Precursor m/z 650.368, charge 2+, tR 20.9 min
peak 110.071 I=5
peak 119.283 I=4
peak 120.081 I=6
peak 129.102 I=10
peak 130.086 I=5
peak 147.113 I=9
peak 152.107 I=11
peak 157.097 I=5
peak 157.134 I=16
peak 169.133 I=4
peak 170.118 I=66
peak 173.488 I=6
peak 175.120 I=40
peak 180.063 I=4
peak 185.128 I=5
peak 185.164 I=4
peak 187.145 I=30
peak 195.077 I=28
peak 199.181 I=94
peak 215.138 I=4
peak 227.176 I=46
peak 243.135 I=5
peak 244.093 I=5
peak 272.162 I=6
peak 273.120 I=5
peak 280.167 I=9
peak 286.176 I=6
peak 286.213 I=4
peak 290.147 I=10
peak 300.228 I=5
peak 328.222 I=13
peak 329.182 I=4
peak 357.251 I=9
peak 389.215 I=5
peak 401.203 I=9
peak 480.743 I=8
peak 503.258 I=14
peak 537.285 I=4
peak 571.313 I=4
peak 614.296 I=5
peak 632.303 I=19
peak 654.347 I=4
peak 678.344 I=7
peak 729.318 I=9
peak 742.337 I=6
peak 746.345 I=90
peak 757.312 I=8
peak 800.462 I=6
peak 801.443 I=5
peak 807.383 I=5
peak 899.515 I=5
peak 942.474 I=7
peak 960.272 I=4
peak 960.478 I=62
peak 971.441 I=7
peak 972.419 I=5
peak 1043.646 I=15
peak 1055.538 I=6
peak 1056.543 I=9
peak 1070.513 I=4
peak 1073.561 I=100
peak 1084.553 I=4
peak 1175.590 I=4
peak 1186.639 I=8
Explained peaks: y1 = 175.120, a2 = 199.181, b2 = 227.176, internal-NE = 244.093, y2-NH3 = 273.120, y2 = 290.147, internal-LK(+86.04)-CO = 300.228, internal-LK(+86.04) = 328.222, internal-K(+86.04)N = 329.182, y3 = 389.215, y7 2+ = 480.743, y4 = 503.258, y8 2+ = 537.285, internal-LK(+86.04)NE = 571.313, y5-H2O = 614.296, y5 = 632.303, y6-NH3 = 729.318, y6 = 746.345, y7-H2O = 942.474, y7 = 960.478, y8-NH3 = 1056.543, y8 = 1073.561, y9 = 1186.639
ID: LILK(+86.04)NENVDR (confidence 90%)
Formula: C56H98N16O19 | Calculated mass: 1298.7194 Da | Share of listed intensity explained: 61% | Bonds covered: 9 of 9 | Order not fixed by the main ion series: none

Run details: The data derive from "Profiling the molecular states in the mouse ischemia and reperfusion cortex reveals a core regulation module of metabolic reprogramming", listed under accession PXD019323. The specimen is from Mus musculus. Protease for the digest: trypsin. The measurements used Q Exactive Plus as the mass spectrometer and HCD for fragmentation.